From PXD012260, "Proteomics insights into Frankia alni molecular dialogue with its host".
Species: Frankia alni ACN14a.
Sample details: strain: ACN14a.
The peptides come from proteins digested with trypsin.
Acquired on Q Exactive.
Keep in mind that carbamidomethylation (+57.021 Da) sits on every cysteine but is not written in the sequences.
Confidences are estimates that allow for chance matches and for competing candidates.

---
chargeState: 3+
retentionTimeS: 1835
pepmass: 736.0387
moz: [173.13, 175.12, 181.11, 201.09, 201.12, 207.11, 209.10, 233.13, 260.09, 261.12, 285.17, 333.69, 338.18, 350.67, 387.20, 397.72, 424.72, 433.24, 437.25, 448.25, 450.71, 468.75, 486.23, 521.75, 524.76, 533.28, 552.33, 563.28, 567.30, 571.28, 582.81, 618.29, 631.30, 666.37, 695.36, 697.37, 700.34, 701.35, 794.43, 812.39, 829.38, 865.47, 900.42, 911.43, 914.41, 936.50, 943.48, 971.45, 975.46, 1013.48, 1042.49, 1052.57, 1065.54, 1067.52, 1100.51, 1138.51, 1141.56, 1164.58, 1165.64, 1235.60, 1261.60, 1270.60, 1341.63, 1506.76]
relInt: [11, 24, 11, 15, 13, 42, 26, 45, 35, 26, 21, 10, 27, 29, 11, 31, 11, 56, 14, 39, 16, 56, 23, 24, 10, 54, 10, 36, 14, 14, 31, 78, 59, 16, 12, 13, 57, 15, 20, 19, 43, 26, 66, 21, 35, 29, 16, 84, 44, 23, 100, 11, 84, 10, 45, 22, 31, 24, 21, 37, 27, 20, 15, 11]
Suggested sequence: GARPGLNQAAEVAAAEHDATTR, probability 99%
Formula: C90H148N32O33 | Precursor mass error: +2.5 ppm | Neutral mass: 2205.094 Da | Order not fixed by the main ion series: G1-R3, P4-L6, A19-T21
Peaks accounted for: y1 175.12; internal AE 201.09; b3 285.17; b7++ 333.69; y6++ 350.67; b8++ 397.72; b9-NH3++ 424.72; b9++ 433.24; y4 448.25; y8++ 450.71; b10++ 468.75; y9++ 486.23; y10++ 521.75; b11-NH3++ 524.76; b11++ 533.28; b6 552.33; y5 563.28; y11++ 571.28; b12++ 582.81; b7 666.37; y6 700.34; b8 794.43; y7 829.38; b9 865.47; y8 900.42; b10 936.50; y9 971.45; y10 1042.49; b11 1065.54; y11 1141.56; y12 1270.60; y13 1341.63; b16 1506.76
Another precursor seems to contribute: SGDLSVDETTYSAK [z=2] - b3 260.09; y8 914.41; y9 1013.48; y10 1100.51